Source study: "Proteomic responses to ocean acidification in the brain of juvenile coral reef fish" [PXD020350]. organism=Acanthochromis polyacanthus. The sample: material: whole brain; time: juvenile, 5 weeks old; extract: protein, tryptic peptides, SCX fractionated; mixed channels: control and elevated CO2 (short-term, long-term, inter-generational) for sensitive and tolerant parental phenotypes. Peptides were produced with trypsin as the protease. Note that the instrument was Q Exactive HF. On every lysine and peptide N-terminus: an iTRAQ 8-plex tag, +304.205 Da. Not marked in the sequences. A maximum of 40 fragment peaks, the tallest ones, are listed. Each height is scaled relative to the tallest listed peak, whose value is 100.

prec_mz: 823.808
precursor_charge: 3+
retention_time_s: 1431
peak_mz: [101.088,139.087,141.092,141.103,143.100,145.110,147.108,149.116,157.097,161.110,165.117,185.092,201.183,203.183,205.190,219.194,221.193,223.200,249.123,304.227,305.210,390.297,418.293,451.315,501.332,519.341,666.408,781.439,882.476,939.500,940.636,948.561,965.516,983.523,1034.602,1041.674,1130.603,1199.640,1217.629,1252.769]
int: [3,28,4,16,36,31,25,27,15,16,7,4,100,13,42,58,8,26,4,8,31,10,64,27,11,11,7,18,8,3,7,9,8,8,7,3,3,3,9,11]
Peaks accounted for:
451.315: y1
940.636: y3
1041.674: y4
1252.769: y6
418.293: b1
519.341: b2
666.408: b3
781.439: b4
882.476: b5
983.523: b6
1130.603: b7
1217.629: b8
501.332: b2-H2O
965.516: b6-H2O
1199.640: b8-H2O
390.297: a1
305.210: intact tag
Plausible peptides:
1. LTFDTTFSPNTGKK 99%
PTMs: only the fixed ones | Molecular formula: C91[13C]21H181N26[15N]3O32 | Matched intensity: 33% | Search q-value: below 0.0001 | Source protein: Non-selective voltage-gated ion channel VDAC2 (A0A3Q1EJC2) | Protein positions: 97-110 | Protein's organism: Acanthochromis polyacanthus | Observed mass: 2468.402 Da | Order taken from the database: P9-N10, G12-K13